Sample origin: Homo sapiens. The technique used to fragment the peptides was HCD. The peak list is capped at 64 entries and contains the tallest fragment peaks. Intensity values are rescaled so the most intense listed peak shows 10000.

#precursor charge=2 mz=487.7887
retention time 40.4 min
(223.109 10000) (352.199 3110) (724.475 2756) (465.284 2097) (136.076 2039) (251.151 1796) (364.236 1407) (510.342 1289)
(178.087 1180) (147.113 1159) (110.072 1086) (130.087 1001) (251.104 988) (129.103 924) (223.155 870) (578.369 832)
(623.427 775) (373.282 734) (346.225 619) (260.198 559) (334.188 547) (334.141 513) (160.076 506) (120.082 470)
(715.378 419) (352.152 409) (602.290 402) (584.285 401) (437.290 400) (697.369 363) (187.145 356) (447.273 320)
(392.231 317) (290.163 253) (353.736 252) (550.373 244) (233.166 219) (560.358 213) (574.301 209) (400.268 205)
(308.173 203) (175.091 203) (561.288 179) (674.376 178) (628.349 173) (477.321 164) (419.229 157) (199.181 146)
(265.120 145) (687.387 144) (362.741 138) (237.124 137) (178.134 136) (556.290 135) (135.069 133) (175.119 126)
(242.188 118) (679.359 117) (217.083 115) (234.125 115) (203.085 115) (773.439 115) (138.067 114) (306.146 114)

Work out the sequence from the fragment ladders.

Precursor m/z = 487.7887, charge = 2+, neutral mass = 973.563 Da.

y series (read from the C-terminus; start 19.018, water plus a proton):
y1 147.113: +128.095 = K
y2 260.198: +113.085 = L/I
y3 373.282: +113.084 = L/I
y4 510.342: +137.060 = H
y5 623.427: +113.085 = L/I
y6 724.475: +101.048 = T
What remains between the final y ion and the whole peptide (MH+)? 250.10 = a mass that would fit S + Y

Start at 1.007 (a proton) and follow the b series from the N-terminus:
b2 251.104: +250.097 = a mass that would fit S + Y
b3 352.152: +101.048 = T
b5 602.290: +250.138 = a mass that would fit H + L/I
b6 715.378: +113.088 = L/I
MH+ - H2O - last b ion: 241.18 = a mass that would fit K + L/I

The steps fix [250.097 Da]TLHLLK, where a mass stands for residues that they leave open. L is written for L/I.

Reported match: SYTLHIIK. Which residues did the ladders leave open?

250.097 = SY (calculated 250.095)
Peptide mass: 973.560 Da (calculated).

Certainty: very strong, 99%
Fragment assignments:
147.113 y1
260.198 y2
373.282 y3
510.342 y4
623.427 y5
724.475 y6
362.741 y6^2
251.104 b2
352.152 b3
602.290 b5
715.378 b6
129.103 y1-H2O
130.087 y1-NH3
242.188 y2-H2O
353.736 y6-H2O^2
334.141 b3-H2O
584.285 b5-H2O
697.369 b6-H2O
223.109 a2
574.301 a5
687.387 a6
223.155 int LH-CO
237.124 int YT-CO
251.151 int LH
265.120 int YT
334.188 int TLH-H2O
352.199 int TLH
364.236 int LHI
465.284 int TLHI
477.321 int LHII
110.072 imm H
136.076 imm Y